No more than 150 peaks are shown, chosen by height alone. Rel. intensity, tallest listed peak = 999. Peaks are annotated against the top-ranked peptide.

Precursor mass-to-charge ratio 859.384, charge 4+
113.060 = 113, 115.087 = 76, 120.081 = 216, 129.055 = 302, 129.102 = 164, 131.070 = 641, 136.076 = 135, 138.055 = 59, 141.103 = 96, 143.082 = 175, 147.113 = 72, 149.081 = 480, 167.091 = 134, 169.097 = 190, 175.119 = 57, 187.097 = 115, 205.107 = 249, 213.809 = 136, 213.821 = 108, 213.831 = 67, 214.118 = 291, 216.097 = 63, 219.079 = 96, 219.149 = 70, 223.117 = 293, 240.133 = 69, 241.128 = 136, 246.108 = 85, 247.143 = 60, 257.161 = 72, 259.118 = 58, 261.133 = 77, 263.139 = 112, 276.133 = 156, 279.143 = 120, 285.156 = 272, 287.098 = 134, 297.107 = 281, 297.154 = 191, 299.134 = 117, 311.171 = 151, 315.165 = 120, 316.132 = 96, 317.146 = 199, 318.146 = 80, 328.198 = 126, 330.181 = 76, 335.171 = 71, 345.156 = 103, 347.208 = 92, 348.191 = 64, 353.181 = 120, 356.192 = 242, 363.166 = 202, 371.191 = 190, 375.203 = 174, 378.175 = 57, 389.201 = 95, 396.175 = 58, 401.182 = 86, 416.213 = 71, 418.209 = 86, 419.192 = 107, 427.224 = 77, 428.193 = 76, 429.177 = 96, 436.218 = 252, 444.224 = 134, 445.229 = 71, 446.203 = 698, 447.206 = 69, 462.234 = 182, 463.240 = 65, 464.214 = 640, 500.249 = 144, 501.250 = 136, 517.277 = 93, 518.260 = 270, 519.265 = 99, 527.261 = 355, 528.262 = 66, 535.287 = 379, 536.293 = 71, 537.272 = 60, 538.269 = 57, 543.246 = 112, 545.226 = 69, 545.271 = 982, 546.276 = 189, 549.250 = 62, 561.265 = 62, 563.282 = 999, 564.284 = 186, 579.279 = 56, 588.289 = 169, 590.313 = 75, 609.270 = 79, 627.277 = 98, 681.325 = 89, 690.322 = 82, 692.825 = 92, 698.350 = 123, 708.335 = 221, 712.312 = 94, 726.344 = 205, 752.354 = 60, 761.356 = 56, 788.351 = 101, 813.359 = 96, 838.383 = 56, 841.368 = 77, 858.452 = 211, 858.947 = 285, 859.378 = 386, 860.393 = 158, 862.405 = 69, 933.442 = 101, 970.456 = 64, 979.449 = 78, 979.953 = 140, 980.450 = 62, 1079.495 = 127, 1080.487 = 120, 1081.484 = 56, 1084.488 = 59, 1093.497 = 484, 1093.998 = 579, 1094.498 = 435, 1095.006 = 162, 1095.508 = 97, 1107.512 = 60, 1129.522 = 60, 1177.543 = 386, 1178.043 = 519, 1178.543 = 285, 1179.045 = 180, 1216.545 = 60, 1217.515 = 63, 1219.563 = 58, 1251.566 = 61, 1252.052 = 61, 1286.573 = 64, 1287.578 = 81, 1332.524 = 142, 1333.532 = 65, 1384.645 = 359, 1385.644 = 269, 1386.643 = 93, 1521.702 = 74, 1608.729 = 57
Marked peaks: 115.087 = a2 | 136.076 = immonium Y | 143.082 = b2 | 175.119 = y1 | 214.118 = b3 | 257.161 = a4 | 285.156 = b4 | 328.198 = a5 | 356.192 = b5 | 427.224 = b6 | 588.289 = y6 | 692.825 = y13²⁺ | 752.354 = y14-H2O²⁺ | 761.356 = b10 | 862.405 = b11 | 933.442 = b12 | 970.456 = y18-H2O²⁺ | 979.449 = y18²⁺ | 979.953 = y18²⁺+i | 980.450 = y18²⁺+2i | 1079.495 = y10 | 1084.488 = y20-H2O²⁺ | 1093.497 = y20²⁺ | 1093.998 = y20²⁺+i | 1094.498 = y20²⁺+2i | 1095.006 = y20²⁺+3i | 1177.543 = b14 | 1178.543 = b14+i | 1216.545 = y11 | 1286.573 = y24²⁺ | 1287.578 = y12 | 1384.645 = y13 | 1385.644 = y13+i | 1386.643 = y13+2i | 1521.702 = y14 | 1608.729 = y15
Proposed sequence: AAAAAAGGGYTAM(+15.99)PAPMSVYSHPAHAEQYPGGMAR via the M+1 peak (more likely than not, 65%)
Precursor neutral mass: 3433.507 Da (M+1 peak)

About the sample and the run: Species: Homo sapiens. Recorded for this sample: strain: BT-549; material: cells (chromatin lysate); health: triple-negative breast cancer; medium: RPMI 1640 with 10% FBS; treatment: anti-FOXC1 pull-down; extract: RIME immunoprecipitation, on-bead tryptic digest. Digestion protease: trypsin. Setup: Q Exactive HF, HCD.